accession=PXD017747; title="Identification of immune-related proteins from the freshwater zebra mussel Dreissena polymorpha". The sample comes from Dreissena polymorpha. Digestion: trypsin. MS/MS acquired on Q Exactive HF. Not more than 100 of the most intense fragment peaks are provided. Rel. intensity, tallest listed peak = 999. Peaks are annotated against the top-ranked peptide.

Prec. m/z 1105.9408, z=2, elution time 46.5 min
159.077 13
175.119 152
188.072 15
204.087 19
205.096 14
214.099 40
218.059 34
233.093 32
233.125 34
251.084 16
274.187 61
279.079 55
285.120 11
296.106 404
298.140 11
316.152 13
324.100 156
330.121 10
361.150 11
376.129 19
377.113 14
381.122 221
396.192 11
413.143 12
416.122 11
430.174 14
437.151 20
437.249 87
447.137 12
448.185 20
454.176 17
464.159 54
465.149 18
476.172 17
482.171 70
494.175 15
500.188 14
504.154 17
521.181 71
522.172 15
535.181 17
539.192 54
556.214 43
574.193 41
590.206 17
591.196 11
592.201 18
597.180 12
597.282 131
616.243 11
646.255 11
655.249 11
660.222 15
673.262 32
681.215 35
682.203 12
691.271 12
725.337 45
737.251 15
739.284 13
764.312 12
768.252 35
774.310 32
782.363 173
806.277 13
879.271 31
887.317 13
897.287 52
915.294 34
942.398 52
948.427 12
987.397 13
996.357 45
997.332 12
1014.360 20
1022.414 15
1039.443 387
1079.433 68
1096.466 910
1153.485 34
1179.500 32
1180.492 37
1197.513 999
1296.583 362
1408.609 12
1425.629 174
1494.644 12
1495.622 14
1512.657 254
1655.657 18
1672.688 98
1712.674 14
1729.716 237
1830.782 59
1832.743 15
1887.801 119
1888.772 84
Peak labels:
175.119,y1
274.187,y2
437.249,y3
597.282,y4
725.337,y5
782.363,y6
942.398,y7
1039.443,y8
1096.466,y9
1197.513,y10
1296.583,y11
1425.629,y12
1512.657,y13
1672.688,y14
1729.716,y15
324.100,b2
381.122,b3
482.171,b4
539.192,b5
915.294,b8
1014.360,b9
1022.414,y8-NH3
1079.433,y9-NH3
1179.500,y10-H2O
1180.492,y10-NH3
1408.609,y12-NH3
1494.644,y13-H2O
1495.622,y13-NH3
1655.657,y14-NH3
1712.674,y15-NH3
464.159,b4-H2O
521.181,b5-H2O
681.215,b6-H2O
768.252,b7-H2O
897.287,b8-H2O
996.357,b9-H2O
296.106,a2
454.176,a4
159.077,int GT
218.059,int GC(cam)
298.140,int SEV-H2O
316.152,int SEV
376.129,int GTGC(cam)
377.113,int C(cam)SE
Peptide call: C(cam)YGTGC(cam)SEVTGPC(cam)GQC(cam)YVR [medium]
Observed mass: 2209.867 Da